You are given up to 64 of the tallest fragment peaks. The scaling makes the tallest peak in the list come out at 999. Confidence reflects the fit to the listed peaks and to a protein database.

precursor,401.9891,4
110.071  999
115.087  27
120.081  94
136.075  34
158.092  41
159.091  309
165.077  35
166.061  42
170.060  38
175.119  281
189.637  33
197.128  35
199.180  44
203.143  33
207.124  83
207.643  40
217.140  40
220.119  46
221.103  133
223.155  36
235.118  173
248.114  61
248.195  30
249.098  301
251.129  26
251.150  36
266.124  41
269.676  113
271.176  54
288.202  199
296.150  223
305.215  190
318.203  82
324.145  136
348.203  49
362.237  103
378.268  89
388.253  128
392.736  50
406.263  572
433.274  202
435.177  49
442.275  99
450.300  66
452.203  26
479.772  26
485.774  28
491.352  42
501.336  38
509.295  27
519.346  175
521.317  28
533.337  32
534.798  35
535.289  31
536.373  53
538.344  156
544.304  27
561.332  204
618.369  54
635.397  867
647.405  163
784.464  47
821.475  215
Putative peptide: (tmtpro)-TLQHWPHIIR - likely; alternatively (tmtpro)-TLQHWPHILR - long shot
Mass alone cannot separate the I and L versions.
Peak labels (best match):
imm H: 110.071
y1-17: 158.092
imm W: 159.091
y1: 175.119
internal-PH-28: 207.124
internal-HI-28: 223.155
internal-PH: 235.118
internal-HI: 251.150
internal-QH: 266.124
y4^2: 269.676
y2-17: 271.176
y2: 288.202
internal-HW-28: 296.150
intact tag: 305.215
y5^2: 318.203
internal-HW: 324.145
internal-PHI: 348.203
a1: 378.268
b4^2: 392.736
b1: 406.263
internal-QHW: 452.203
y7^2: 479.772
b5^2: 485.774
a2: 491.352
b2-18: 501.336
b2: 519.346
y4-17: 521.317
y8-17^2: 535.289
y4: 538.344
y5-17: 618.369
y5: 635.397
b3: 647.405
b4: 784.464
y6: 821.475

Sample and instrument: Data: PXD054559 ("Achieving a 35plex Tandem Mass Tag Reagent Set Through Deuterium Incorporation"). Source species: Homo sapiens. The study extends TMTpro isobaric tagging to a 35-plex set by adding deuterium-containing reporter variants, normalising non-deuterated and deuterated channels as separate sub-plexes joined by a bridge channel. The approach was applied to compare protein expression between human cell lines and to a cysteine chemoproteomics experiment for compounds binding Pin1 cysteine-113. Experimental condition: material: cells. Enzymatic digestion was performed using trypsin. Peptides were fragmented with HCD.